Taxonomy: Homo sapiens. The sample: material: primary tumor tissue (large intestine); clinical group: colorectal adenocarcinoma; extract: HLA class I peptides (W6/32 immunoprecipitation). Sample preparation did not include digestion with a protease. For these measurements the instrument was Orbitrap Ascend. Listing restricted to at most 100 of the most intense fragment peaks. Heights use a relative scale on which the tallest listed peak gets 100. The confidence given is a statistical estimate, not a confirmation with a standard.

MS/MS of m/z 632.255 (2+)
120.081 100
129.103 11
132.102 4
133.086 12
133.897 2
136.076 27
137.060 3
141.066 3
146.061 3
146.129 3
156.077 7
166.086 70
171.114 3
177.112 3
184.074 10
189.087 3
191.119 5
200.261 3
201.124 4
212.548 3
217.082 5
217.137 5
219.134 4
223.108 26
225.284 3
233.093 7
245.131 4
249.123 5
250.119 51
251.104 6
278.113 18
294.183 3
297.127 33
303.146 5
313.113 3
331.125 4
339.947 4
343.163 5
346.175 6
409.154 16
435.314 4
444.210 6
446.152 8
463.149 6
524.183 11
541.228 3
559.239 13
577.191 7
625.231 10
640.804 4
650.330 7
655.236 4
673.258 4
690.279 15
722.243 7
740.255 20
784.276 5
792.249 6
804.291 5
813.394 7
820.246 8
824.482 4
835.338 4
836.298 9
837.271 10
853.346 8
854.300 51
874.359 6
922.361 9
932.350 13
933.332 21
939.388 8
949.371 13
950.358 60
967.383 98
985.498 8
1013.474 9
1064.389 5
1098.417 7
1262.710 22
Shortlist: {"NYMDTDNLMF": "99%"}
Matched intensity: 66%; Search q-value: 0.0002; Protein match: Probable maltase-glucoamylase 2 (MGAM2, Q2M2H8); Observed mass: 1262.495 Da; Residues the ladder does not order: N1-Y2
Peak annotations: 120.08 -> imm F; 136.08 -> imm Y; 166.09 -> y(1); 189.09 -> internal DT-28; 217.08 -> internal DT; 217.14 -> internal LM-28; 245.13 -> internal LM; 250.12 -> a(2); 278.11 -> b(2); 297.13 -> y(2); 313.11 -> internal TDN-18; 331.13 -> internal TDN; 343.16 -> internal DNL; 409.15 -> b(3); 444.21 -> internal TDNL; 446.15 -> internal DTDN; 463.15 -> internal MDTD; 524.18 -> b(4); 625.23 -> b(5); 722.24 -> b(6)-18; 740.26 -> b(6); 836.30 -> b(7)-18; 837.27 -> b(7)-17; 854.30 -> b(7); 939.39 -> a(8); 949.37 -> b(8)-18; 950.36 -> b(8)-17; 967.38 -> b(8); 1098.42 -> b(9)